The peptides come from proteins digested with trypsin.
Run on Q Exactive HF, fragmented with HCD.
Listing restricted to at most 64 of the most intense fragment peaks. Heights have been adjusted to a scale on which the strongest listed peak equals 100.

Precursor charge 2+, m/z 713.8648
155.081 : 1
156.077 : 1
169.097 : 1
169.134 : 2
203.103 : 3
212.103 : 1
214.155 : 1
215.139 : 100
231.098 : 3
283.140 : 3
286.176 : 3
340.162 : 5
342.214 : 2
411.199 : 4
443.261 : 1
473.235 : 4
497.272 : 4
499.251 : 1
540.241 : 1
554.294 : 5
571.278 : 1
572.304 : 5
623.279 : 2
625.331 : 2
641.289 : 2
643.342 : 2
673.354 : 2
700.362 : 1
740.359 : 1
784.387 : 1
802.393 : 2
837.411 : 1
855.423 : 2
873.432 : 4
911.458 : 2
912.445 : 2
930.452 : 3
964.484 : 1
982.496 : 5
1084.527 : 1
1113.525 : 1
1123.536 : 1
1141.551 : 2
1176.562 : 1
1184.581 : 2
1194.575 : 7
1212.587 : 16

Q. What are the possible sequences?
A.
  TEK[GG]VTEAGPGGAPV (99%)

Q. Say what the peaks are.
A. internal-GP (155.081), internal-AP (169.097), a2 (203.103), internal-GPG (212.103), y2 (215.139), b2 (231.098), internal-AGPG (283.140), y3 (286.176), internal-K[GG]V (342.214), internal-K[GG]VT (443.261), b3 (473.235), y6 (497.272), y7 (554.294), b11++ (571.278), b4 (572.304), y8 (625.331), b5 (673.354), b6-H2O (784.387), b6 (802.393), y10-H2O (837.411), y10 (855.423), b7 (873.432), b8-H2O (912.445), b8 (930.452), b10 (1084.527), b11-H2O (1123.536), b11 (1141.551), b12-H2O (1194.575), b12 (1212.587)